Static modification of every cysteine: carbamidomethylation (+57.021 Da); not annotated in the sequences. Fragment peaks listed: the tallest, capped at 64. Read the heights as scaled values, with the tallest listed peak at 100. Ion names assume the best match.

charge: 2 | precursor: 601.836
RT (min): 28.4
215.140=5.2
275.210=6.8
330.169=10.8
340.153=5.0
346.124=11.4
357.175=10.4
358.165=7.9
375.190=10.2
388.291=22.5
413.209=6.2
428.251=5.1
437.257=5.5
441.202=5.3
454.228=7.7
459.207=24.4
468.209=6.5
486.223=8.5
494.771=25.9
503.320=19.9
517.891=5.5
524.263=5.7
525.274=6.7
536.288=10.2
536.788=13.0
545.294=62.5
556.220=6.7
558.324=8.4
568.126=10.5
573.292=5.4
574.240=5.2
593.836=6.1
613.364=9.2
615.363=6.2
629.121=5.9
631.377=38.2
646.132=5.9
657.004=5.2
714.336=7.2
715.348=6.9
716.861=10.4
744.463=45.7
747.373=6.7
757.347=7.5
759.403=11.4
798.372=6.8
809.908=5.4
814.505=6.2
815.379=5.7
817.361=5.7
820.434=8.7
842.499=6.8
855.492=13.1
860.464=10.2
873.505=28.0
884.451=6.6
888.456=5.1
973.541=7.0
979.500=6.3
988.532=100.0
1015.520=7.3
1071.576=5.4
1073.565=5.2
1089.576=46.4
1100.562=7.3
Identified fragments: y2 = 275.210, y3 = 388.291, y4 = 503.320, y5 = 631.377, y6 = 744.463, y7 = 873.505, y7 2+ = 437.257, y8 = 988.532, y8 2+ = 494.771, y9 = 1089.576, y9 2+ = 545.294, b2 = 215.140, b3 = 330.169, b4 = 459.207, b7 = 815.379, y5-H2O = 613.364, y7-H2O = 855.492, y7-H2O 2+ = 428.251, y9-H2O = 1071.576, y9-H2O 2+ = 536.288, y9-NH3 2+ = 536.788, b4-H2O = 441.202, internal-TDE = 346.124, internal-LQD = 357.175, internal-DELQ = 486.223
Suggested sequence: LTDELQDLKK
Assignment confidence: 99%
PTMs: none; Molecular formula: C52H91N13O19; Share of listed intensity explained: 66%; Residues the ladder does not order: none

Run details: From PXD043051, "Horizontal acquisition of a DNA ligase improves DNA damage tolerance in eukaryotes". The sample is from Adineta vaga. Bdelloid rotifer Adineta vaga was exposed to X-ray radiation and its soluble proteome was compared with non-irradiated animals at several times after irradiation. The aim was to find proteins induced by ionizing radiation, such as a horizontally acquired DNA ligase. Sample conditions: material: whole animal soluble protein extract. Digestion was done with trypsin. MS/MS acquired on timsTOF Pro.